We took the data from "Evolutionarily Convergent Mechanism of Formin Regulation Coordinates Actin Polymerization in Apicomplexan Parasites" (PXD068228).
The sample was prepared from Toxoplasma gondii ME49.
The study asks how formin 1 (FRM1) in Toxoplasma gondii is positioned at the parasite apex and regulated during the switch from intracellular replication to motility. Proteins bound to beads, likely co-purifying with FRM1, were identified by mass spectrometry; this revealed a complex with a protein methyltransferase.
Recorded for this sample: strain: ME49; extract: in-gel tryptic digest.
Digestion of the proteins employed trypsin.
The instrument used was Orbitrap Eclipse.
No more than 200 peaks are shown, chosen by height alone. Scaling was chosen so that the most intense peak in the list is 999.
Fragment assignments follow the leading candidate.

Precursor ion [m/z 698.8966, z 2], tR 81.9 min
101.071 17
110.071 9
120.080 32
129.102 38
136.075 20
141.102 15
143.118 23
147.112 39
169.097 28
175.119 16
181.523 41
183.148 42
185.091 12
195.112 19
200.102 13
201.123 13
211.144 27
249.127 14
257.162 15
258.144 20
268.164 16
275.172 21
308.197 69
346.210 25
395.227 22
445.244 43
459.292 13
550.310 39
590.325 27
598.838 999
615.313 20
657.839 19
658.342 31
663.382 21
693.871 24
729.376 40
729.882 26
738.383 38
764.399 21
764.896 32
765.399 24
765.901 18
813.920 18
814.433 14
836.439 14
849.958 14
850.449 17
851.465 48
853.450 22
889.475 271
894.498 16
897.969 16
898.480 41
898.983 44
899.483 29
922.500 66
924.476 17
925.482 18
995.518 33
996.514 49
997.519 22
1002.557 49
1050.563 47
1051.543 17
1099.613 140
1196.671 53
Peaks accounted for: [(147.112, "y1"), (275.172, "y2"), (346.210, "y3"), (459.292, "y4"), (663.382, "y6"), (889.475, "y8"), (445.244, "y8(2+)"), (1002.557, "y9"), (1099.613, "y10"), (550.310, "y10(2+)"), (1196.671, "y11"), (598.838, "y11(2+)"), (201.123, "b2"), (395.227, "b4"), (129.102, "y1-H2O"), (257.162, "y2-H2O"), (258.144, "y2-NH3"), (590.325, "y11-NH3(2+)"), (183.148, "PL-CO internal"), (185.091, "SP internal"), (195.112, "PP internal"), (200.102, "AQ internal"), (211.144, "PL internal"), (308.197, "PPL internal"), (615.313, "PEGFLA internal"), (101.071, "imm Q"), (120.080, "imm F")]
Putative peptide: LSPPLPEGFLAQK
Conf.: 0.99
Mods: none | Molecular formula: C66H105N15O18 | Calculated mass: 1395.7762 Da | Error: +1.7 ppm | Explained intensity: 67% | Bond coverage: 9 of 12 | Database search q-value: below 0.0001 | Protein: RecQ-mediated genome instability protein 1 (TGME49_220260, S8F5M1) | Observed mass: 1395.779 Da